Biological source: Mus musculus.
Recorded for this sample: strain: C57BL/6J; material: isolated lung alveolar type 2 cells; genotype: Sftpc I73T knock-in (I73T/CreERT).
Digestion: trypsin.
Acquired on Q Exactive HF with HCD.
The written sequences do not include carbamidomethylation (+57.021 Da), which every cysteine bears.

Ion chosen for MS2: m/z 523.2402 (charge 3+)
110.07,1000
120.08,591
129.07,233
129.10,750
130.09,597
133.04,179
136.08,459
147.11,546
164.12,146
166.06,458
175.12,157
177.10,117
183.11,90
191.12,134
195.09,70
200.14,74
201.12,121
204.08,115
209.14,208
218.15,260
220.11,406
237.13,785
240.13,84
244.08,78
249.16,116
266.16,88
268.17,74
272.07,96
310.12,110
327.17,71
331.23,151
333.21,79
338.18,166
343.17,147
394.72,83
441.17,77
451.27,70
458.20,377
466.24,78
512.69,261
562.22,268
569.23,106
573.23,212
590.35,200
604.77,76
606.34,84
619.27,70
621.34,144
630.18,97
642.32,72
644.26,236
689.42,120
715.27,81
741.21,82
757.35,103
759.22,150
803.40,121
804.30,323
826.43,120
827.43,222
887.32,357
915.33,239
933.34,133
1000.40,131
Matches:
1) LYFGPCNSYQYR - 0.90
Calculated monoisotopic mass: 1566.6925 Da | Explained intensity: 13% | Bonds covered: 3 of 11 | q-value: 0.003 | Source protein: Dimethylaniline monooxygenase [N-oxide-forming] 2 (Fmo2, Q8K2I3) | Protein positions: 463-474 | Organism: Mus musculus | Residues whose order the peaks leave open: L1-Y9
Labelled peaks:
y1+ 175.12
y2+ 338.18
y3+ 466.24
a2+ 249.16
F immonium 120.08
C(cam) immonium 133.04
Y immonium 136.08